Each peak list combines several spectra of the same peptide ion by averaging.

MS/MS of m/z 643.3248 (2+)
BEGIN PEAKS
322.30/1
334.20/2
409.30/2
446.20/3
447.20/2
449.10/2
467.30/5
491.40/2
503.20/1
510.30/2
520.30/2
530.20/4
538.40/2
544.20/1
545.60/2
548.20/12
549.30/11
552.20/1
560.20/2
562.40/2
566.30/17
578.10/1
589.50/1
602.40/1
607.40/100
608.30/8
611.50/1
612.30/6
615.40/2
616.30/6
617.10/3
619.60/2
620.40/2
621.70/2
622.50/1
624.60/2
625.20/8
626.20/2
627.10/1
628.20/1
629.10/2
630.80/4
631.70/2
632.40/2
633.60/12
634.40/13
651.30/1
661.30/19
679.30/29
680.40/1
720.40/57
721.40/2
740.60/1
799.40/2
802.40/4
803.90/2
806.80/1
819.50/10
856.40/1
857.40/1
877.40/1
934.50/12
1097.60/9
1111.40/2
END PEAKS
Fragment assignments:
  607.40 y5+
  720.40 y6+ +L
  819.50 y7+ +V
  934.50 y8+ +D
  1097.60 y9+ +Y
  467.30 b4+
  566.30 b5+ +V
  679.30 b6+ +L
  802.40 y7-NH3+
  449.10 b4-H2O+
  548.20 b5-H2O+
  661.30 b6-H2O+
  634.40 prec-H2O++
  608.30 y5+ M+1
  680.40 b6+ M+1
  721.40 y6+ M+1
Call: TSYDVLPTSFR
Confidence: secure, 99%
Mods: none; Chemical formula: C58H88N14O19; Calculated mass: 1284.6350 Da; Matched intensity: 71%; Bond coverage: 5 of 10; Source protein: 5'-AMP-activated protein kinase subunit gamma (cbs2, Q10343); Taxon: Schizosaccharomyces pombe

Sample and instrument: The biological source of the sample is Schizosaccharomyces pombe. Precursors were fragmented using CID. Fragment m/z values are accurate only to about 0.5.